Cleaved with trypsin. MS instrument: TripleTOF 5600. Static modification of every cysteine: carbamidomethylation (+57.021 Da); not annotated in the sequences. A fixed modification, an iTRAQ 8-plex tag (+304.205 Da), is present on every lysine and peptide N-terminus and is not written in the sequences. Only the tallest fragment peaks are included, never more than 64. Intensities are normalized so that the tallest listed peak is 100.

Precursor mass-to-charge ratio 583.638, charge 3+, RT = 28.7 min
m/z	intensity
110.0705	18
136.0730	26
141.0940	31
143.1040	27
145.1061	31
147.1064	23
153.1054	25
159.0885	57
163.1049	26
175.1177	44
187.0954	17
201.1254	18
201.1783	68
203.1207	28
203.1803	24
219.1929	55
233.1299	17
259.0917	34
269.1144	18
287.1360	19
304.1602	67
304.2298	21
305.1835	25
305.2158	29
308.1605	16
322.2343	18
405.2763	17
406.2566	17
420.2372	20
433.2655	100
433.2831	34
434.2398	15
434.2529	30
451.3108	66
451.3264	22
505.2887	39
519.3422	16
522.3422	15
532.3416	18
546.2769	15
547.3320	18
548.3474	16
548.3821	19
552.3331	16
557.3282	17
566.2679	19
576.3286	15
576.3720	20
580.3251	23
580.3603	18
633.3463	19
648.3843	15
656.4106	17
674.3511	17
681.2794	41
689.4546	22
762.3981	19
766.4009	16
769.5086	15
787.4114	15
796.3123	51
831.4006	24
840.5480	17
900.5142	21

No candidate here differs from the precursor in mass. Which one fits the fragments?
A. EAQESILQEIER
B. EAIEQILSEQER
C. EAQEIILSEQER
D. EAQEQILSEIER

The answer is A.

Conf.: 99%
Assignments:
m/z 175.1177: y1
m/z 287.1360: y2-NH3
m/z 304.1602: y2
m/z 406.2566: a1
m/z 434.2529: b1
m/z 505.2887: b2
m/z 633.3463: b3
m/z 674.3511: y5
m/z 762.3981: b4
m/z 831.4006: b5-H2O
m/z 900.5142: y7